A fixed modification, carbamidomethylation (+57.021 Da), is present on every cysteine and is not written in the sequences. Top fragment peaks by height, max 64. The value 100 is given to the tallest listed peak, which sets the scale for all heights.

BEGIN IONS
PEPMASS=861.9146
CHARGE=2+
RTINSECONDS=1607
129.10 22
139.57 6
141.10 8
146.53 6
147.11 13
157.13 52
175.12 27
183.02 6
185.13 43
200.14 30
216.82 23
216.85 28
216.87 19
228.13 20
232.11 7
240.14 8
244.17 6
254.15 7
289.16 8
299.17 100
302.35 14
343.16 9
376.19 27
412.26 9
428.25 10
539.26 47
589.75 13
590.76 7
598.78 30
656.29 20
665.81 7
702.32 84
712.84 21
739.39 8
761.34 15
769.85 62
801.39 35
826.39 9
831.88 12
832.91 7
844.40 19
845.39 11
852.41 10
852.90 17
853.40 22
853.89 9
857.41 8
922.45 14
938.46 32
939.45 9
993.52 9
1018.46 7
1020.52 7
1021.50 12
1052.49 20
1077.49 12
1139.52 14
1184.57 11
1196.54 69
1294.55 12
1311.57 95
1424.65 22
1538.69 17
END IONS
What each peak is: 175.12 y1 | 289.16 y2 | 376.19 y3 | 539.26 y4 | 702.32 y5 | 801.39 y6 | 938.46 y7 | 1052.49 y8 | 1139.52 y9 | 1196.54 y10 | 598.78 y10²⁺ | 1311.57 y11 | 656.29 y11²⁺ | 1424.65 y12 | 712.84 y12²⁺ | 1538.69 y13 | 769.85 y13²⁺ | 826.39 y14²⁺ | 185.13 b2 | 299.17 b3 | 412.26 b4 | 922.45 b9 | 1021.50 b10 | 1184.57 b11 | 1294.55 y11-NH3 | 761.34 y13-NH3²⁺ | 665.81 b12-NH3²⁺ | 157.13 a2 | 852.90 precursor-H2O²⁺ | 853.40 precursor-NH3²⁺ | 200.14 internal-IN-CO | 228.13 internal-IN
Top hit: AINLDGSNHVYYSNR
Estimated confidence: low
Competing matches: AINIDGSNHVYYSNR, low
Leucine and isoleucine cannot be told apart here.
Measured neutral mass: 1721.815 Da

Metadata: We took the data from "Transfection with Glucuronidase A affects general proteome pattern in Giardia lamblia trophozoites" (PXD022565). The sample is from Giardia duodenalis assemblage B. Conditions of this sample: strain: WBC6; material: trophozoites; genotype: wild type (untransfected); medium: modified TYI-S-33. For digestion, trypsin was used. Spectra were recorded on Q Exactive HF using HCD fragmentation.